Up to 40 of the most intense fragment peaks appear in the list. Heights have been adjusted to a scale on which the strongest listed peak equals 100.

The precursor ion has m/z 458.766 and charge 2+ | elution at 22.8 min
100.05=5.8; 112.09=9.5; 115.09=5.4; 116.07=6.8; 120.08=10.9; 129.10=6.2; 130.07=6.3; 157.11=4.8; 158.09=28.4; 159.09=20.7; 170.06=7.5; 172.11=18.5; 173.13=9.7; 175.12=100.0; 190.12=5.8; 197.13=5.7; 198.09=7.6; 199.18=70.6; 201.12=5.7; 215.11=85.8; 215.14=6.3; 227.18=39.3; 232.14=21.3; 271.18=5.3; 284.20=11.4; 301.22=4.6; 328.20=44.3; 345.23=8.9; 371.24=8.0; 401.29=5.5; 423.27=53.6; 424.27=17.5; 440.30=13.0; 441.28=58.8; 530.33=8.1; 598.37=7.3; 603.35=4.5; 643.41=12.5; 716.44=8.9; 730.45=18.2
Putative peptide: WSLELLR, 0.50 or WSIEIIR, 0.50
I/L variants: identical fragment masses.
Interpreted peaks (best match): imm(R-NH3) (112.09), y1-H2O (157.11), y1-NH3 (158.09), imm(W) (159.09), y1 (175.12), y2-NH3 (271.18), y3 (401.29), y4 (530.33), y5 (643.41), y6 (730.45)

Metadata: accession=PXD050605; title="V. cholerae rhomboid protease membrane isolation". Sample species: Vibrio cholerae O1 biovar El Tor str. N16961. Sample details: strain: N16961; material: membrane fraction; fraction: gel band 10. Proteolysis was carried out with trypsin. Instrument = Orbitrap Fusion Lumos.